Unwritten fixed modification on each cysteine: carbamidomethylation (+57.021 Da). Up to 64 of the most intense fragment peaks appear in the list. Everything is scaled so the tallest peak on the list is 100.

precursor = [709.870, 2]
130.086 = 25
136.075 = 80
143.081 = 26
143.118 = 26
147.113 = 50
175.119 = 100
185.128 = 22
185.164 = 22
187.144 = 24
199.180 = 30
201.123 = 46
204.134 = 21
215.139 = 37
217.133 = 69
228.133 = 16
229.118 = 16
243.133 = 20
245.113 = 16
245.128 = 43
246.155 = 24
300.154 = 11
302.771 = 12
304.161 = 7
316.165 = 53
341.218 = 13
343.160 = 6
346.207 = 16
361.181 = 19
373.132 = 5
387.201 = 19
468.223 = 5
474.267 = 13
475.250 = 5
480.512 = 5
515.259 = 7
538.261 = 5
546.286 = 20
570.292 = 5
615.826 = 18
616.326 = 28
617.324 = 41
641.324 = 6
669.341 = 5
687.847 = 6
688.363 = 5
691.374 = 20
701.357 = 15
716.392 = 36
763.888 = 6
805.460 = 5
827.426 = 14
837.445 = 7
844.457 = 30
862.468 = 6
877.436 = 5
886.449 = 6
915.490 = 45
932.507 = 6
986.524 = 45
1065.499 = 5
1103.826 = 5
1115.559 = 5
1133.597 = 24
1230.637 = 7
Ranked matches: {"STPFAAQVAAEAAGK": "firm"}
Mods: none
Chemical formula: C62H99N17O21
Cleavages seen: 12 of 14
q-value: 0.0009
Observed mass: 1417.725 Da
Order taken from the database: S1-T2
Assignments: 130.086 y1-NH3, 147.113 y1, 204.134 y2, 316.165 PFA internal, 343.160 AAEA internal, 346.207 y4, 387.201 PFAA internal, 475.250 y5, 515.259 PFAAQ internal, 546.286 y6, 615.826 y13^2, 617.324 y7, 701.357 prec-NH3^2, 716.392 y8, 827.426 y9-NH3, 844.457 y9, 915.490 y10, 986.524 y11, 1133.597 y12, 1230.637 y13

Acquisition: Digestion was done with trypsin. Measured on Q Exactive.